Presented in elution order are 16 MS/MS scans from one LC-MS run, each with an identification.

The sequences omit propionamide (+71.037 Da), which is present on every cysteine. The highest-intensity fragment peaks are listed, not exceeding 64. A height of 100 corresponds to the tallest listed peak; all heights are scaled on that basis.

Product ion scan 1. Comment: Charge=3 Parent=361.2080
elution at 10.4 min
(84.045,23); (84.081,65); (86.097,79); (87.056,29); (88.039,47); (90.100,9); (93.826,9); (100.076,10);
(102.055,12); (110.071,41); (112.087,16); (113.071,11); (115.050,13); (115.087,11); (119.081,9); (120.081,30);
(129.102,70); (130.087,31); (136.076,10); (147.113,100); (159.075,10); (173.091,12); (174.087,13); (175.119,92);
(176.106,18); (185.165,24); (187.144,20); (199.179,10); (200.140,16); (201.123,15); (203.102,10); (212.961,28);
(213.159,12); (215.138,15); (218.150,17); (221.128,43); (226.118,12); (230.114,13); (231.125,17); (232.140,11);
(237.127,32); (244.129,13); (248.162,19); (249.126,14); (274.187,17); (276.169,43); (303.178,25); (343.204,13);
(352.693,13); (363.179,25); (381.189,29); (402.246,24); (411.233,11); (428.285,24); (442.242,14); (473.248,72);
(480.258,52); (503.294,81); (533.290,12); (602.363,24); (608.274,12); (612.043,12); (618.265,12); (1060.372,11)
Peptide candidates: {"DKHVVTQVR": "almost certain, 99%"}
Monoisotopic mass: 1080.6040 Da | Bond coverage: 7 of 8 | Order taken from the database: D1-K2
Annotation: 84.05 [imm. Q-NH3], 84.08 [imm. K-NH3], 88.04 [a(1)+], 110.07 [imm. H], 112.09 [imm. R-NH3], 175.12 [y(1)+], 226.12 [b(2)-H2O+], 244.13 [b(2)+], 274.19 [y(2)+], 363.18 [b(3)-H2O+], 381.19 [b(3)+], 402.25 [y(3)+], 411.23 [y(7)-NH3++], 480.26 [b(4)+], 503.29 [y(4)+], 602.36 [y(5)+]

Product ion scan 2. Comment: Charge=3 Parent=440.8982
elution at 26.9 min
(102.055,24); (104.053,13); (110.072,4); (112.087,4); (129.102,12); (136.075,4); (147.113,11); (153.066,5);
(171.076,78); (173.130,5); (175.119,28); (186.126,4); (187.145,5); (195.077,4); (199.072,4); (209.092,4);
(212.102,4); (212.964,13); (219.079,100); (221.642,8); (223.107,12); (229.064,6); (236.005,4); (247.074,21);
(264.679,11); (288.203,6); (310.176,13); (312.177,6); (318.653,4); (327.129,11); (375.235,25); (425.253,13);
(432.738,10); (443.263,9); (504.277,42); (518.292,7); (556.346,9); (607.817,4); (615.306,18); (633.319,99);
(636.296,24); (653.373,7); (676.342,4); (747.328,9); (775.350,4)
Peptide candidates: {"KLNSIEPNDYK": "highly likely, 90%"}
Monoisotopic mass: 1319.6721 Da | Bond coverage: 5 of 10 | Order taken from the database: K1-S4, P7-D9
Annotation: 102.06 [imm. E], 129.10 [y(1)-H2O+], 136.08 [imm. Y], 147.11 [y(1)+], 310.18 [y(2)+], 318.65 [y(5)++], 425.25 [b(4)-H2O+], 443.26 [b(4)+], 556.35 [b(5)+], 636.30 [y(5)+], 747.33 [y(6)-H2O+]

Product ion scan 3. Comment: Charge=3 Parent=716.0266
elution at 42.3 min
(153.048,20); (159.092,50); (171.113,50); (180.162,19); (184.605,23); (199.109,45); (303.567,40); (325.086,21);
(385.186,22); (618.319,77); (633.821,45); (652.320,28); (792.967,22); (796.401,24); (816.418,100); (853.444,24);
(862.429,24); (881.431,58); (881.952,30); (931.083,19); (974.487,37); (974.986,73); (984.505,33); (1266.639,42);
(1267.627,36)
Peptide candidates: {"TPWGLSTHPAGGPAPTPSTGTR": "highly likely, 90%"}
Monoisotopic mass: 2145.0603 Da | Bond coverage: 7 of 21 | Order taken from the database: T1-P2, G4-L5, S6-H8, P9-G12, P13-A14, P15-T16, P17-R22
Annotation: 159.09 [imm. W], 171.11 [a(2)+], 199.11 [b(2)+], 385.19 [b(3)+], 618.32 [y(6)+], 633.82 [y(14)++], 796.40 [y(17)++], 816.42 [y(8)+], 862.43 [b(8)-H2O+], 881.43 [y(19)++], 974.49 [y(20)++], 974.99 [y(20)++ isotope], 984.51 [y(10)+], 1266.64 [y(14)+]

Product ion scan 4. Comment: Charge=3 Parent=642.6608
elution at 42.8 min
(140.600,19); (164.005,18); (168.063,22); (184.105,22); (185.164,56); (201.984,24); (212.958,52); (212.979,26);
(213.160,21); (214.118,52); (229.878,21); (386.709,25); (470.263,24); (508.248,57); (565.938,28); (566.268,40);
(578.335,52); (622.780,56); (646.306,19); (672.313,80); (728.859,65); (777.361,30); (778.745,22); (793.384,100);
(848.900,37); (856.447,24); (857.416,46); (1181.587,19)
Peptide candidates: {"VLQELVNDGADDRPAGTR": "highly likely, 90%"}
Monoisotopic mass: 1924.9603 Da | Bond coverage: 7 of 17 | Order taken from the database: V1-L2, N7-D8, G9-D11, D12-R18
Annotation: 185.16 [a(2)+], 213.16 [b(2)+], 214.12 [int VN], 386.71 [y(7)++], 470.26 [b(4)+], 508.25 [y(10)++], 622.78 [y(12)++], 672.31 [y(13)++], 728.86 [y(14)++], 793.38 [y(15)++], 848.90 [y(16)-NH3++], 857.42 [y(16)++]

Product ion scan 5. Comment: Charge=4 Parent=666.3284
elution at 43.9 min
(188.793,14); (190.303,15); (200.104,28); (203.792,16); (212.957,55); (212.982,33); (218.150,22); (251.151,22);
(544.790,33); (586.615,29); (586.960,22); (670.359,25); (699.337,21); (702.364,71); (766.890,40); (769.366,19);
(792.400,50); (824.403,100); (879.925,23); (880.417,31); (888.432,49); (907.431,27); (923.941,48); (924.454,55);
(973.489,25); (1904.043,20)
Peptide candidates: {"GTEQSITVAQDEGIRPNTTM[+15.9949]EGLAK": "highly likely, 90%"}
Monoisotopic mass: 2661.2916 Da | Bond coverage: 8 of 24 | Order taken from the database: G1-E3, Q4-T7, G13-L23, A24-K25
Annotation: 200.10 [int AQ], 218.15 [y(2)+], 699.34 [b(7)-H2O+], 702.36 [y(13)++], 766.89 [y(14)++], 792.40 [y(22)+++], 824.40 [y(15)++], 879.93 [y(16)-NH3++], 888.43 [y(16)++], 923.94 [y(17)++], 973.49 [y(18)++]

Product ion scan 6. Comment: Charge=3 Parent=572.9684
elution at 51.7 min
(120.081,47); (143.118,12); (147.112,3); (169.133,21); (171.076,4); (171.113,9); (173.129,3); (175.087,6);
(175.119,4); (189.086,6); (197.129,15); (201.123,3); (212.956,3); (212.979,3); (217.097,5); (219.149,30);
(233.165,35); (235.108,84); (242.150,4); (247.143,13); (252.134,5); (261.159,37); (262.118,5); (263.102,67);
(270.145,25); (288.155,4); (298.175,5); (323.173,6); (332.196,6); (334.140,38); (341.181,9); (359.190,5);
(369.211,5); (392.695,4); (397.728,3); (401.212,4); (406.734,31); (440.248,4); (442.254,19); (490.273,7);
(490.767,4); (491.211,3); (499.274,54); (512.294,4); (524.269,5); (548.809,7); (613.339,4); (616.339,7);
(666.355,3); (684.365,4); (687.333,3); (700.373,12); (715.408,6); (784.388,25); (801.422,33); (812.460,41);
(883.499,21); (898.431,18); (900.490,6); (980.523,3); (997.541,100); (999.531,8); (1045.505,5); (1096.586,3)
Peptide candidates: {"DFAVSTVPVTSTSHLR": "almost certain, 99%"}
Monoisotopic mass: 1715.8842 Da | Bond coverage: 10 of 15 | Order taken from the database: D1-F2, V4-T6, S13-L15
Annotation: 120.08 [imm. F], 143.12 [int AV-CO], 169.13 [int VP-CO], 171.08 [int ST-H2O], 171.11 [int AV], 173.13 [int TV-CO], 175.12 [y(1)+], 189.09 [int ST], 197.13 [int VP], 201.12 [int TV], 235.11 [a(2)+], 263.10 [b(2)+], 270.15 [int VST-H2O], 288.16 [int VST], 298.18 [int TVP], 334.14 [b(3)+], 359.19 [int AVST], 401.21 [y(7)++], 490.27 [y(9)-H2O++], 499.27 [y(9)++], 512.29 [y(4)+], 548.81 [y(10)++], 613.34 [y(5)+], 700.37 [y(6)+], 784.39 [y(7)-NH3+], 801.42 [y(7)+], 900.49 [y(8)+], 980.52 [y(9)-NH3+], 997.54 [y(9)+]
Probable second peptide in the scan: VFNPYTEFK (2+, m/z 572.79): 147.11 [y(1)+], 247.14 [b(2)+], 524.27 [y(4)+], 687.33 [y(5)+], 898.43 [y(7)+], 1045.51 [y(8)+]

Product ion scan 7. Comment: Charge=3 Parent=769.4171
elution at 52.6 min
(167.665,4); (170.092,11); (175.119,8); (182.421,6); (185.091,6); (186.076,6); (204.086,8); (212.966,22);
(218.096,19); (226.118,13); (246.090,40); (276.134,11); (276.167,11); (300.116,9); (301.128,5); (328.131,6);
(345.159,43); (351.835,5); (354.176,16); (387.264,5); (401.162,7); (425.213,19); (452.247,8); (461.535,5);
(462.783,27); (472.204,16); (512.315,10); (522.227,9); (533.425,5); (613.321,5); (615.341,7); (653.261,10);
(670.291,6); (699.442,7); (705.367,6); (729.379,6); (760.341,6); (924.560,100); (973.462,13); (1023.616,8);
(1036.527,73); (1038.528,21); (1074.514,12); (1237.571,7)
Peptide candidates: {"SSKIMESFKNMVPQQALVIR": "highly likely, 90%"}
Monoisotopic mass: 2305.2286 Da | Bond coverage: 6 of 19 | Order taken from the database: S1-K9, N10-M11, P13-Q14, Q15-L17, V18-I19
Annotation: 175.12 [y(1)+], 345.16 [int NMV], 354.18 [int PQQ], 387.26 [y(3)+], 425.21 [int PQQA], 462.78 [y(8)++], 512.32 [y(9)++], 699.44 [y(6)+], 924.56 [y(8)+], 1023.62 [y(9)+], 1038.53 [b(9)+]

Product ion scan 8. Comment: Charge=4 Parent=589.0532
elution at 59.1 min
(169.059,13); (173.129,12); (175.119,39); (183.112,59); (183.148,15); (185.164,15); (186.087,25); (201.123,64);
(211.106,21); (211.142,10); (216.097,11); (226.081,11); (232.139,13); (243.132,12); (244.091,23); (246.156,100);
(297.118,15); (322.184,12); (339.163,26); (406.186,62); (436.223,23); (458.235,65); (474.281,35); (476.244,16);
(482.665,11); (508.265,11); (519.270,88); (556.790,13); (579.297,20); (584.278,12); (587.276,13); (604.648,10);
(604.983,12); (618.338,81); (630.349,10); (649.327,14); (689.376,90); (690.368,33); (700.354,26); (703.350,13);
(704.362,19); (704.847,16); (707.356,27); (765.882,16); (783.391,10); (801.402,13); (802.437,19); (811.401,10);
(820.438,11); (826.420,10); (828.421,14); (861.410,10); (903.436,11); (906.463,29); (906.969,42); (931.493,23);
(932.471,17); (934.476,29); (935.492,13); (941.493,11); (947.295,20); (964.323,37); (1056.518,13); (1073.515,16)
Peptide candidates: {"EVQGQPLAHSLHDLQLEPDAR": "almost certain, 99%"}
Monoisotopic mass: 2352.1822 Da | Bond coverage: 13 of 20 | Order taken from the database: V2-Q5, P6-L7, H9-S10, L11-H12, P18-D19
Annotation: 175.12 [y(1)+], 201.12 [a(2)+], 211.11 [b(2)-H2O+], 246.16 [y(2)+], 339.16 [b(3)-H2O+], 436.22 [y(11)+++], 458.24 [y(4)+], 556.79 [y(20)++++], 587.28 [y(5)+], 604.65 [y(16)+++], 604.98 [y(16)+++ isotope], 649.33 [b(12)++], 700.35 [y(6)+], 703.35 [b(19)+++], 765.88 [y(13)++], 801.40 [y(14)++], 811.40 [y(7)-NH3+], 828.42 [y(7)+], 906.46 [y(16)++], 906.97 [y(16)++ isotope], 941.49 [y(8)+], 1056.52 [y(9)+]
Probable second peptide in the scan: NENLQAWFR (2+, m/z 589.29): 244.09 [b(2)+], 322.18 [y(2)+], 508.27 [y(3)+], 579.30 [y(4)+], 707.36 [y(5)+], 820.44 [y(6)+]

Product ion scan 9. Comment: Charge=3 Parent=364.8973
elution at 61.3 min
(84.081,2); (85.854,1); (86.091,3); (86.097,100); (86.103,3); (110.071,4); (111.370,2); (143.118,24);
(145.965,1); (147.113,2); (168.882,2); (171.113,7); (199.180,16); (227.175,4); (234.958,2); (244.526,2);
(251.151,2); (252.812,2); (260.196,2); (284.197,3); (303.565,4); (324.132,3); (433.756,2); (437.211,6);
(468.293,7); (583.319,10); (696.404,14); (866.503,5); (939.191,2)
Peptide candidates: {"ILGLLDAHLK": "almost certain, 99%"}
Monoisotopic mass: 1091.6703 Da | Bond coverage: 7 of 9 | Order taken from the database: A7-H8
Annotation: 84.08 [imm. K-NH3], 86.10 [imm. L/I], 110.07 [imm. H], 143.12 [int LG-CO], 147.11 [y(1)+], 171.11 [int LG], 199.18 [a(2)+], 227.18 [b(2)+], 251.15 [int HL], 260.20 [y(2)+], 284.20 [b(3)+], 324.13 [int DAH], 433.76 [y(8)++], 437.21 [int LDAH], 468.29 [y(4)+], 583.32 [y(5)+], 696.40 [y(6)+], 866.50 [y(8)+]

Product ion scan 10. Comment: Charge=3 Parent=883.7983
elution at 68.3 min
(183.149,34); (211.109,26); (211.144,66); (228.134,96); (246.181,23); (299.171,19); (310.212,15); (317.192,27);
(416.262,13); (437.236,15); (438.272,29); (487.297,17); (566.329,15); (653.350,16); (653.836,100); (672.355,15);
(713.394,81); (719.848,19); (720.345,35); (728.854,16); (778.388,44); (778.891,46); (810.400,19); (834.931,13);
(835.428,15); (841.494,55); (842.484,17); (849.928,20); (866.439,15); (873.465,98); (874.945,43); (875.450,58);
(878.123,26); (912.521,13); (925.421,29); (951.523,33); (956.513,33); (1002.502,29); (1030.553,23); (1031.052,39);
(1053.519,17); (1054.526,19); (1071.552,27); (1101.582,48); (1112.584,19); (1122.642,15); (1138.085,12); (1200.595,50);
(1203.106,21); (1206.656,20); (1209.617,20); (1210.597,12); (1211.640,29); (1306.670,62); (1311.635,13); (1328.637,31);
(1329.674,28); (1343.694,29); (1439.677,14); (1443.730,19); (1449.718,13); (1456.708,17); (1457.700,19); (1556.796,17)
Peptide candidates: {"VQAQYPGVHIINEVVEPSAEQITK": "highly likely, 90%"}
Monoisotopic mass: 2648.3810 Da | Bond coverage: 9 of 23 | Order taken from the database: V1-Q2, Q4-Y5, P6-I10, E13-V14, P17-K24
Annotation: 211.11 [b(2)-NH3+], 228.13 [b(2)+], 299.17 [b(3)+], 437.24 [y(8)++], 672.36 [y(6)-NH3+], 873.47 [y(8)+], 878.12 [precursor-NH3+++], 1002.50 [y(9)+], 1030.55 [y(19)++], 1031.05 [y(19)++ isotope], 1101.58 [y(10)+], 1203.11 [y(22)-NH3++], 1206.66 [b(11)+], 1211.64 [y(22)++], 1329.67 [y(12)+], 1443.73 [y(13)+], 1556.80 [y(14)+]

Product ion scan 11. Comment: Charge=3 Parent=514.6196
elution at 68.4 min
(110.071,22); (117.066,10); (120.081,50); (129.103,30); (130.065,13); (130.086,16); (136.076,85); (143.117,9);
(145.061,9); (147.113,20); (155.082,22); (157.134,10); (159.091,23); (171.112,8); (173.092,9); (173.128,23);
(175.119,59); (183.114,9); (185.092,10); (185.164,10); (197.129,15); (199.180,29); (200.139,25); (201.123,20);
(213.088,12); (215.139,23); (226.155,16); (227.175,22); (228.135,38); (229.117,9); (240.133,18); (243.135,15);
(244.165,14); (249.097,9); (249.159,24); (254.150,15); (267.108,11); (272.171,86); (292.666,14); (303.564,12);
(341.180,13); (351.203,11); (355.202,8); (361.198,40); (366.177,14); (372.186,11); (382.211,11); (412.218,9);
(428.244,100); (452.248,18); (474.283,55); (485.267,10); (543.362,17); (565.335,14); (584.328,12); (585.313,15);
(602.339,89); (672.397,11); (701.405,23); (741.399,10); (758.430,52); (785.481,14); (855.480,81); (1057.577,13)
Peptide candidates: {"GSLNITTPGVQIWR": "almost certain, 99%"}
Monoisotopic mass: 1540.8362 Da | Bond coverage: 10 of 13 | Order taken from the database: G1-S2, L3-N4
Annotation: 117.07 [a(2)+], 145.06 [b(2)+], 155.08 [int PG], 159.09 [imm. W], 173.13 [int SL-CO], 175.12 [y(1)+], 183.11 [int SL-H2O], 197.13 [int IT-H2O], 200.14 [int LN-CO], 201.12 [int SL], 215.14 [int IT], 228.14 [int LN], 240.13 [b(3)-H2O+], 254.15 [int PGV], 351.20 [y(5)++], 361.20 [y(2)+], 372.19 [b(4)+], 382.21 [int PGVQ], 428.24 [y(7)++], 474.28 [y(3)+], 485.27 [b(5)+], 584.33 [y(4)-H2O+], 585.31 [y(4)-NH3+], 602.34 [y(4)+], 701.41 [y(5)+], 741.40 [y(6)-NH3+], 758.43 [y(6)+], 855.48 [y(7)+], 1057.58 [y(9)+]

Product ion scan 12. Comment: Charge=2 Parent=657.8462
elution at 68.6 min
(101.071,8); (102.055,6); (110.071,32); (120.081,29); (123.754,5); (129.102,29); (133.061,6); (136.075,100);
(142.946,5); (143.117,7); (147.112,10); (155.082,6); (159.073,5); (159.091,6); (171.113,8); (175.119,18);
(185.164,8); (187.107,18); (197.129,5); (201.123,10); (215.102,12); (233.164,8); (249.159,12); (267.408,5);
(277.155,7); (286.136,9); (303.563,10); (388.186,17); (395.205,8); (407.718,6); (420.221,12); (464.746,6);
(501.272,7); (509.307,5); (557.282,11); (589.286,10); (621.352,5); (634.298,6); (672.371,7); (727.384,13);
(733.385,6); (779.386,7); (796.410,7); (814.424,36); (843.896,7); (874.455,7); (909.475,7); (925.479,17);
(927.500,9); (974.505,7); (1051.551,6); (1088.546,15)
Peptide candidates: {"[-17.0265]-QIYLSGLHSWK": "almost certain, 99%"}
Monoisotopic mass: 1313.6768 Da | Bond coverage: 6 of 10 | Order taken from the database: Q1-Y3, G6-L7, S9-W10
Annotation: 101.07 [imm. Q], 110.07 [imm. H], 129.10 [y(1)-H2O+], 136.08 [imm. Y], 143.12 [int GL-CO], 147.11 [y(1)+], 159.09 [imm. W], 171.11 [int GL], 197.13 [a(2)+], 201.12 [int LS], 249.16 [int IY-CO], 277.16 [int IY], 388.19 [b(3)+], 395.21 [int SGLH], 407.72 [y(7)++], 420.22 [y(3)+], 501.27 [b(4)+], 557.28 [y(4)+], 727.38 [y(6)+], 796.41 [y(7)-H2O+], 814.42 [y(7)+], 927.50 [y(8)+]

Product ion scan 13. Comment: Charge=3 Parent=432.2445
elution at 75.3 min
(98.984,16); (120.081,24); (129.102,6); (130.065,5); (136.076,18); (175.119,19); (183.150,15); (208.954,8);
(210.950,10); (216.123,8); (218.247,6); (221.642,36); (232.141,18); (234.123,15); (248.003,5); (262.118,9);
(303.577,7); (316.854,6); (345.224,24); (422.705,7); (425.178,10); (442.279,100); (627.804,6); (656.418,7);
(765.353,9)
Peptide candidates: {"NFYTLTLPLGR": "almost certain, 99%"}
Monoisotopic mass: 1293.7081 Da | Bond coverage: 7 of 10 | Order taken from the database: N1-F2, T4-L5, T6-L7
Annotation: 120.08 [imm. F], 136.08 [imm. Y], 175.12 [y(1)+], 221.64 [y(4)++], 232.14 [y(2)+], 234.12 [a(2)+], 262.12 [b(2)+], 345.22 [y(3)+], 425.18 [b(3)+], 442.28 [y(4)+], 656.42 [y(6)+]

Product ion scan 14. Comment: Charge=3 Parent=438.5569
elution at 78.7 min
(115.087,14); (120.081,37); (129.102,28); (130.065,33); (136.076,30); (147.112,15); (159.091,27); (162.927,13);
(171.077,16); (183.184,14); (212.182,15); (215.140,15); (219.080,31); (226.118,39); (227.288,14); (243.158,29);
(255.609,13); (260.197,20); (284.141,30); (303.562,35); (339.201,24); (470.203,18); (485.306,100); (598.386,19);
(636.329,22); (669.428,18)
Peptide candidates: {"DMDPWALPQLK": "almost certain, 99%"}
Monoisotopic mass: 1312.6486 Da | Bond coverage: 5 of 10 | Order taken from the database: D1-W5, P8-Q9
Annotation: 129.10 [y(1)-H2O+], 147.11 [y(1)+], 159.09 [imm. W], 219.08 [a(2)+], 243.16 [y(4)++], 260.20 [y(2)+], 339.20 [int LPQ], 470.20 [int DPWA], 485.31 [y(4)+], 598.39 [y(5)+], 669.43 [y(6)+]

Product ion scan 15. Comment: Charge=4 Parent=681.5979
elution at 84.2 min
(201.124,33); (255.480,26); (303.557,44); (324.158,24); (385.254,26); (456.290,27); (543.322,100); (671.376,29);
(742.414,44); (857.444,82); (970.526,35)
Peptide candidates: {"VAGTWYSLAM[+15.9949]AASDISLLDAQSAPLR": "highly likely, 90%"}
Monoisotopic mass: 2722.3636 Da | Bond coverage: 7 of 25 | Order taken from the database: V1-L17, P24-R26
Annotation: 201.12 [int SL], 385.25 [y(3)+], 456.29 [y(4)+], 543.32 [y(5)+], 671.38 [y(6)+], 742.41 [y(7)+], 857.44 [y(8)+], 970.53 [y(9)+]

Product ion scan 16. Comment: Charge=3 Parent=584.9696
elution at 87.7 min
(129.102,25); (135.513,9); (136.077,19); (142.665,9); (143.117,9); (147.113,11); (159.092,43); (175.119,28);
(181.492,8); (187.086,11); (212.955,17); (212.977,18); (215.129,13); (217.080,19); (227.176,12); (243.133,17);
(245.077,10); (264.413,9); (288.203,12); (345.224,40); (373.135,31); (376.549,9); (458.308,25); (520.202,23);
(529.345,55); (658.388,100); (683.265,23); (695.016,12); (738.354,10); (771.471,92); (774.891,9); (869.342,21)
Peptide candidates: {"DEQFYWIIEALGIR": "almost certain, 99%"}
Monoisotopic mass: 1751.8883 Da | Bond coverage: 12 of 13 | Order taken from the database: D1-E2
Annotation: 136.08 [imm. Y], 159.09 [imm. W], 175.12 [y(1)+], 217.08 [a(2)+], 227.18 [int II], 243.13 [int IE], 245.08 [b(2)+], 288.20 [y(2)+], 345.22 [y(3)+], 373.14 [b(3)+], 458.31 [y(4)+], 520.20 [b(4)+], 529.35 [y(5)+], 658.39 [y(6)+], 683.27 [b(5)+], 771.47 [y(7)+], 869.34 [b(6)+]

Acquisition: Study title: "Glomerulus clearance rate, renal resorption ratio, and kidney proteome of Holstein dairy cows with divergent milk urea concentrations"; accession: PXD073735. The sample analysed here came from Bos taurus. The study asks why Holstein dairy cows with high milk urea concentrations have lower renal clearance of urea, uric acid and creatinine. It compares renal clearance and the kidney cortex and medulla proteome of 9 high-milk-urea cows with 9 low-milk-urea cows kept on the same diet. Sample conditions: strain: German Holstein; material: kidney cortex and medulla; medium: total mixed ration, 15% crude protein. For digestion, trypsin was used. The instrument in this experiment was Q Exactive HF.